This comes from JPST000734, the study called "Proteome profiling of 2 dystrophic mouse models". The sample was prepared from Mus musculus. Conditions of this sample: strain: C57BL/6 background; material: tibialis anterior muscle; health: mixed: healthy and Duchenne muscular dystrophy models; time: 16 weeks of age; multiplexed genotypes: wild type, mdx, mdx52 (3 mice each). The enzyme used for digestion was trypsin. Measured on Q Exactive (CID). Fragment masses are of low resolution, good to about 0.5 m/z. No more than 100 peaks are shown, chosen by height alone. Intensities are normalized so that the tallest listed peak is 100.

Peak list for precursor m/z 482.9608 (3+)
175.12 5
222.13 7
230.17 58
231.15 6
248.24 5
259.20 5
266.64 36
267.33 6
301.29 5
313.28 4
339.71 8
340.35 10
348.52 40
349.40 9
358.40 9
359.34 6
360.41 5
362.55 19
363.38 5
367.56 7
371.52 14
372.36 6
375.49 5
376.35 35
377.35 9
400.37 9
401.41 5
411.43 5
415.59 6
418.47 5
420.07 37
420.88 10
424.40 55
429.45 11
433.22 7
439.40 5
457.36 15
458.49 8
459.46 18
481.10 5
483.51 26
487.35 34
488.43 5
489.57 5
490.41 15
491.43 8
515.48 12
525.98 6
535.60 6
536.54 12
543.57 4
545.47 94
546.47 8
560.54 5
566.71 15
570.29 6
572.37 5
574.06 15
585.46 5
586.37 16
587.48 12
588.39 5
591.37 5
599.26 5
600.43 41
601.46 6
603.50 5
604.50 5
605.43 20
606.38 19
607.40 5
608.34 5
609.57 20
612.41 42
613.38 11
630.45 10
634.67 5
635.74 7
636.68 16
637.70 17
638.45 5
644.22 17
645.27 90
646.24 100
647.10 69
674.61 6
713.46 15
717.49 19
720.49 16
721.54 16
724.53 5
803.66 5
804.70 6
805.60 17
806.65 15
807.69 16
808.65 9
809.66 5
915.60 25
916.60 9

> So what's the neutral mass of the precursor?
Computed: 1445.861 Da. Method: (m/z − 1.00728) × 3.

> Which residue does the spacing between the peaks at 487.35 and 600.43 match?
The match is leucine or isoleucine (L/I): gap 113.08, residue mass 113.08.

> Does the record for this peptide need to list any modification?
Yes - a TMT 6/10/11-plex tag on the N-terminus and a TMT 6/10/11-plex tag on K9.

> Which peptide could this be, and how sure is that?
1) (+229.16)-AGEILSDRK(+229.16) (0.99)

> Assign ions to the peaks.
[(301.29, "b1"), (340.35, "b2-H2O"), (348.52, "b5-H2O 2+"), (376.35, "y1"), (377.35, "y1 M+1"), (424.40, "y5 2+"), (487.35, "b3"), (488.43, "b3 M+1"), (536.54, "b8 2+ or y7-H2O 2+"), (545.47, "y7 2+"), (574.06, "y8 2+"), (600.43, "b4"), (601.46, "b4 M+1"), (630.45, "y3-NH3"), (713.46, "b5"), (717.49, "y4-NH3"), (915.60, "b7"), (916.60, "b7 M+1")]

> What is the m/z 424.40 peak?
The peak at m/z 424.40 comes from y5 2+, that is, the last 5 residues (LSDRK), charge 2+.